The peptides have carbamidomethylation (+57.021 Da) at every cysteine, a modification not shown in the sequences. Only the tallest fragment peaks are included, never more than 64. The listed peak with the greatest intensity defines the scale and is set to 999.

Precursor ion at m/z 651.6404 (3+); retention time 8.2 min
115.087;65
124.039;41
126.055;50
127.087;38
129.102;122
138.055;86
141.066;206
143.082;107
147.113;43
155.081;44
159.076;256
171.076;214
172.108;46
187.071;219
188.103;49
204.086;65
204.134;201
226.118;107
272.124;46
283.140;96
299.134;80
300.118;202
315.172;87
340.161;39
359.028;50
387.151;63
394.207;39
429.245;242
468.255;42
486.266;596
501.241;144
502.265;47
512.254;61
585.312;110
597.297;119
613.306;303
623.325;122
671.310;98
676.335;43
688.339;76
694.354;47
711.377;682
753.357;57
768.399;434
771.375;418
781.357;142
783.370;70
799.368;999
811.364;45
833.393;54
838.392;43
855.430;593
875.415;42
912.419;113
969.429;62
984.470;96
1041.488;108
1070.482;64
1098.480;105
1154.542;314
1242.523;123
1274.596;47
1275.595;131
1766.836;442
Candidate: GETGRP[Oxidation]GQP[Oxidation]GESGPQGPQGK
Probability correct: 0.75
Lower-ranked matches: other 0.25
Fragment matches:
ion	m/z
GP-CO internal	127.087
y1-H2O	129.102
P[Oxidation]G-CO internal	143.082
y1	147.113
GP internal	155.081
a2	159.076
P[Oxidation]G internal	171.076
b2	187.071
y2	204.134
PQ internal	226.118
GPQ internal	283.140
b6-NH3²⁺	299.134
P[Oxidation]GE internal	300.118
GPQG internal	340.161
P[Oxidation]GES internal	387.151
y4	429.245
y5	486.266
b5	501.241
y6-NH3	597.297
b7	671.310
y7-NH3	694.354
y7	711.377
y8	768.399
a8	771.375
b8-H2O	781.357
b8	799.368
b17²⁺	811.364
y17²⁺	833.393
y9	855.430
y18-NH3²⁺	875.415
b9	912.419
b10	969.429
y10	984.470
y11	1041.488
a11	1070.482
b11	1098.480
y12	1154.542
b13	1242.523
y18	1766.836

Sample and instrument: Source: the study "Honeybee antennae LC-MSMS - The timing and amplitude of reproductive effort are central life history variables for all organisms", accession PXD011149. The sample analysed here came from Apis mellifera. Digestion: trypsin. The data come from Q Exactive.